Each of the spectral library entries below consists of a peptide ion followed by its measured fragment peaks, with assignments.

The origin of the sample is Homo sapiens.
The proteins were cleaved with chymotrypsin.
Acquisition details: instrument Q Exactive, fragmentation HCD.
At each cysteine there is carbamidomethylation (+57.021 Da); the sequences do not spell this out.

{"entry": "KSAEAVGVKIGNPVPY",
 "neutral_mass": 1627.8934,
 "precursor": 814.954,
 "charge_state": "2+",
 "peaks": [[120.081,22],[129.102,168],[169.134,52,"int PV-CO"],[197.128,28,"int PV"],[216.134,30,"b2"],[279.134,999,"y2"],[338.146,83],[340.198,18],[359.154,26,"int SAEA"],[368.192,32,"int GNPV"],[416.214,46,"b4"],[451.229,58],[469.239,19,"b5-H2O"],[473.274,31],[475.254,19,"y4"],[487.250,62,"b5"],[533.816,34],[558.326,29,"a6"],[568.307,26,"b6-H2O"],[569.323,37],[577.830,62,"b12++"],[579.285,23],[586.319,177,"b6"],[590.358,28],[604.853,52],[609.372,212],[612.344,21],[612.850,22],[617.845,46,"b13-NH3++"],[626.356,112,"b13++"],[643.341,38,"b7"],[653.381,64],[661.893,286],[667.379,89,"b14-NH3++"],[675.890,324,"b14++"],[708.439,26],[714.412,27,"a8"],[724.407,34],[742.409,188,"b8"],[748.435,22],[759.432,23],[765.462,85],[785.453,27],[864.529,39],[870.504,42,"b9"],[884.520,37],[887.503,34,"y8"],[935.565,22],[965.578,23,"b10-H2O"],[983.589,61,"b10"],[1040.610,26,"b11"],[1043.590,64,"y10"],[1137.632,27,"b12-NH3"],[1142.656,24,"y11"],[1143.643,25],[1154.652,97,"b12"],[1213.688,21,"y12"],[1222.675,24],[1223.681,38],[1322.773,37,"a14"],[1333.760,33],[1334.745,20],[1350.774,331,"b14"],[1501.807,19]]}
Probability correct: 99%

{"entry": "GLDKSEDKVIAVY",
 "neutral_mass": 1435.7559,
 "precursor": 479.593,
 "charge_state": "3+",
 "peaks": [[120.081,163],[123.044,78],[129.102,217],[130.050,49],[136.076,711,"imm. Y"],[143.118,320,"a2"],[147.044,62],[147.076,46],[157.133,51,"int IA-CO"],[165.055,739],[171.113,143,"b2"],[182.081,999,"y1"],[185.129,123,"int IA"],[185.164,52,"int VI-CO"],[188.071,54],[205.097,28],[211.180,40],[213.159,31,"int VI"],[219.149,55],[225.098,37],[226.119,67],[239.175,35],[241.082,31],[244.128,67,"int DK"],[277.116,89],[281.150,43,"y2"],[284.197,26,"int VIA"],[286.140,46,"b3"],[470.755,29],[472.751,79],[477.748,105,"b9-H2O++"],[486.753,75,"b9++"],[499.768,36],[501.268,28,"b5"],[508.274,118],[511.298,31],[522.279,165],[529.300,77],[536.288,29],[543.295,27,"b10++"],[556.313,115],[557.806,60],[564.817,118],[570.318,30],[578.818,65,"b11++"],[614.353,46],[626.319,70],[630.307,40,"b6"],[703.329,26],[720.409,114],[730.435,25],[730.931,31],[745.331,89,"b7"],[754.423,41],[762.365,42],[802.394,33],[873.430,108,"b8"],[890.455,36],[944.485,55],[954.488,46,"b9-H2O"],[972.500,91,"b9"],[986.514,43],[1043.544,69],[1085.582,45,"b10"]]}
Probability correct: 99%